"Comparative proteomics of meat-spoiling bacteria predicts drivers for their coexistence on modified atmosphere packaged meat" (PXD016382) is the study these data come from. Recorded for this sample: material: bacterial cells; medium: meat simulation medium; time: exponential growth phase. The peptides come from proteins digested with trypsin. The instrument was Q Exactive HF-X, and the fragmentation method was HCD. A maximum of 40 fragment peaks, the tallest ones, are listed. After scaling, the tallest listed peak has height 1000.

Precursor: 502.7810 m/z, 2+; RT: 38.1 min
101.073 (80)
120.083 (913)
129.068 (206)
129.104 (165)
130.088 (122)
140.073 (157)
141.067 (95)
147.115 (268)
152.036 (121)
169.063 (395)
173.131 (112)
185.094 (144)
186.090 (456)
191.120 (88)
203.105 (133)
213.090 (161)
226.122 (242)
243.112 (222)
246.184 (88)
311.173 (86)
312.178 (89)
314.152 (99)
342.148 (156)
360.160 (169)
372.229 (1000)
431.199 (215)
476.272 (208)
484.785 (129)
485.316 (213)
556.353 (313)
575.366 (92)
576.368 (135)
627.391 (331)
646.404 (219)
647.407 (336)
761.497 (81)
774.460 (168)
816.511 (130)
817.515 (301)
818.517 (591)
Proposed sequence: ETFAALPQK
ID confidence: very high
Modifications: none
Precursor error: +13.5 ppm
Explained intensity: 49%
Bond coverage: 6 of 8
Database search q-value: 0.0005
Protein match: ABC transporter permease (CKN69_11395, A0A2R8A0Z6)
Position in protein: 434-442
Organism: Carnobacterium divergens
Explained peaks:
101.073 (80) "Imm-Q"
120.083 (913) "Imm-F"
129.068 (206) "unknown"
129.104 (165) "y1-H2O"
130.088 (122) "y1-NH3"
140.073 (157) "unknown"
141.067 (95) "unknown"
147.115 (268) "y1"
152.036 (121) "unknown"
169.063 (395) "unknown"
173.131 (112) "unknown"
185.094 (144) "unknown"
186.090 (456) "unknown"
191.120 (88) "unknown"
203.105 (133) "a2"
213.090 (161) "b2-H2O"
226.122 (242) "int. PQ"
243.112 (222) "unknown"
246.184 (88) "unknown"
311.173 (86) "unknown"
312.178 (89) "unknown"
314.152 (99) "unknown"
342.148 (156) "unknown"
360.160 (169) "b3-H2O"
372.229 (1000) "y3"
431.199 (215) "b4-H2O"
476.272 (208) "unknown"
484.785 (129) "unknown"
485.316 (213) "y4"
556.353 (313) "y5"
575.366 (92) "unknown"
576.368 (135) "unknown"
627.391 (331) "y6"
646.404 (219) "unknown"
647.407 (336) "unknown"
761.497 (81) "unknown"
774.460 (168) "y7"
816.511 (130) "unknown"
817.515 (301) "unknown"
818.517 (591) "unknown"